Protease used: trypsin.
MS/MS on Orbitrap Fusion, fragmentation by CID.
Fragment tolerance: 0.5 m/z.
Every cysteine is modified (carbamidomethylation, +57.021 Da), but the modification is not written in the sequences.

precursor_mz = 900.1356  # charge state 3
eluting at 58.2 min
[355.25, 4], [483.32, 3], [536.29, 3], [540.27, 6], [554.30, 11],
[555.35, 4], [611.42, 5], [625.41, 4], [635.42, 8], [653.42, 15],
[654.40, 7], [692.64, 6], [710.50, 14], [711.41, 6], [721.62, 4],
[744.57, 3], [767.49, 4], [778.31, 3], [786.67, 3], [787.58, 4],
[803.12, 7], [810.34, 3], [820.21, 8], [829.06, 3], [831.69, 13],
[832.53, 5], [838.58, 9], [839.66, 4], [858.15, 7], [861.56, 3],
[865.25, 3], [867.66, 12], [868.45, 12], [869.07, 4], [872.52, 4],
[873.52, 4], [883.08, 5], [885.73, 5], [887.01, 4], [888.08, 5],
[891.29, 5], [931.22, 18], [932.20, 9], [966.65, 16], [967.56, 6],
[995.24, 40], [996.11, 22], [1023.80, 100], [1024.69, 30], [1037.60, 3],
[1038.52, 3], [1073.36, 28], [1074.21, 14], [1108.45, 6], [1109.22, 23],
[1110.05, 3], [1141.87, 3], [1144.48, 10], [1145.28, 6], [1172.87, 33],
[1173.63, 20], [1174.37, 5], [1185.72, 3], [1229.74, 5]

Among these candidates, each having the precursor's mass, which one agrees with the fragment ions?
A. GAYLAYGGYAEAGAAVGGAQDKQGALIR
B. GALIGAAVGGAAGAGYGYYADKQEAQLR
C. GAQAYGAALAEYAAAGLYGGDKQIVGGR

B (GALIGAAVGGAAGAGYGYYADKQEAQLR). Compare the matched b and y ions: 1 for A, 24 for B and 3 for C.

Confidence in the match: very strong
Ion assignments: b4 at 355.25, b6 at 483.32, b7 at 554.30, b7 iso1 at 555.35, y10++ at 611.42, b8-H2O at 635.42, b8 at 653.42, b8 iso1 at 654.40, b9 at 710.50, b9 iso1 at 711.41, y6 at 744.57, b10 at 767.49, y14++ at 831.69, b11 at 838.58, b11 iso1 at 839.66, y7 at 872.52, y17++ at 931.22, b13 or y18++ at 966.65, y19++ at 995.24, y20++ at 1023.80, b14 at 1037.60, y21++ at 1073.36, y23++ at 1144.48, y24++ at 1172.87